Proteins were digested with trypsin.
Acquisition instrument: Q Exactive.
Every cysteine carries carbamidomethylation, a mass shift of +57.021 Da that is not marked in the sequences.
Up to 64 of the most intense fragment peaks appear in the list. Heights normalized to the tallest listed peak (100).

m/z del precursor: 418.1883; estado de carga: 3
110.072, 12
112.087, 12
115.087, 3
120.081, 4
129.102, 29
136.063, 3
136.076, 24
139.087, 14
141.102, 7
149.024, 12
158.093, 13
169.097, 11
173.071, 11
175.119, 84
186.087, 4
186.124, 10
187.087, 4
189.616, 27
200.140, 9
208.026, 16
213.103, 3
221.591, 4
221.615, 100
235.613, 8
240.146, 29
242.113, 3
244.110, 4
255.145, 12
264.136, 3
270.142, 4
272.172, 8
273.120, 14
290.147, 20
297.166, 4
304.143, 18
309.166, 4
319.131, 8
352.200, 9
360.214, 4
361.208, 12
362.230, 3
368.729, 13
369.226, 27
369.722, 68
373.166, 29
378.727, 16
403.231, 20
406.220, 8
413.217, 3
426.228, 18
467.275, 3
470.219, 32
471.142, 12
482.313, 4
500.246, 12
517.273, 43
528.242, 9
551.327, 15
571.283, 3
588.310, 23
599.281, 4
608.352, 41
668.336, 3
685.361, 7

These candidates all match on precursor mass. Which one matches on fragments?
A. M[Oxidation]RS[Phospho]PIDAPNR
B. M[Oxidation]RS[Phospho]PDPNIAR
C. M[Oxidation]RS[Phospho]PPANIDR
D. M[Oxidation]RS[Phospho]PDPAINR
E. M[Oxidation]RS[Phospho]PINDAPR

C, namely M[Oxidation]RS[Phospho]PPANIDR. Compare the matched b and y ions: 4 for A, 4 for B, 8 for C, 4 for D and 5 for E.

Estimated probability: 0.99
Interpreted peaks: y1 = 175.119 | y2 = 290.147 | y3 = 403.231 | y4 = 517.273 | y5 = 588.310 | y6 = 685.361 | b2 = 304.143 | b3 = 471.142 | y1-17 = 158.093 | y2-17 = 273.120 | y4-17 = 500.246 | y5-17 = 571.283 | y6-17 = 668.336 | b2-64 = 240.146 | b3-98 = 373.166 | b3-98^2 = 187.087 | b4-98 = 470.219 | b4-98^2 = 235.613 | immonium R-17 = 112.087